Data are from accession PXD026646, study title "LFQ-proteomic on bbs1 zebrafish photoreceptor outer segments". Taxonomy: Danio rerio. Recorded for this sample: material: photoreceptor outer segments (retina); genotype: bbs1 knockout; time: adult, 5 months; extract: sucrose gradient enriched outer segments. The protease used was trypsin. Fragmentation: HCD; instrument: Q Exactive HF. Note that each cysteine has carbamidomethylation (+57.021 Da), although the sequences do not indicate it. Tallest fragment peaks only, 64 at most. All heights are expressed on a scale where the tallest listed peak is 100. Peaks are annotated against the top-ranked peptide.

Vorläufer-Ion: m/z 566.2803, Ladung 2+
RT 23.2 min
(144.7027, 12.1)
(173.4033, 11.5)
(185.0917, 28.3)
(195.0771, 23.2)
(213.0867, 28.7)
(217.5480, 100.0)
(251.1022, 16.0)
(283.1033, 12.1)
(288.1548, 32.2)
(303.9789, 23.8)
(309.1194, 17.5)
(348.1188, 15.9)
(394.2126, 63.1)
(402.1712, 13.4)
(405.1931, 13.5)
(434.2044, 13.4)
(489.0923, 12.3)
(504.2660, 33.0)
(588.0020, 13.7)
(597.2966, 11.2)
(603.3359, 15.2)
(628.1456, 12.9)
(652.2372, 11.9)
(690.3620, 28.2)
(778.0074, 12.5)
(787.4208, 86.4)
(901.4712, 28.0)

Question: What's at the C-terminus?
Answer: Lysine [K].

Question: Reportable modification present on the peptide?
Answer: No, none.

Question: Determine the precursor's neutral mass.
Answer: Multiplying (m/z − 1.00728) by 2 gives a neutral mass of 1130.546 Da.

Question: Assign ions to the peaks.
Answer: 405.1931 (y3 +EEK); 504.2660 (y4 +V); 603.3359 (y5 +V); 690.3620 (y6 +S); 787.4208 (y7 +P); 394.2126 (y7^2+); 901.4712 (y8 +N); 213.0867 (b2-H2O); 185.0917 (internal PS)

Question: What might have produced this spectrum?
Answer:
#1 ETNPSVVEEK, probability 99%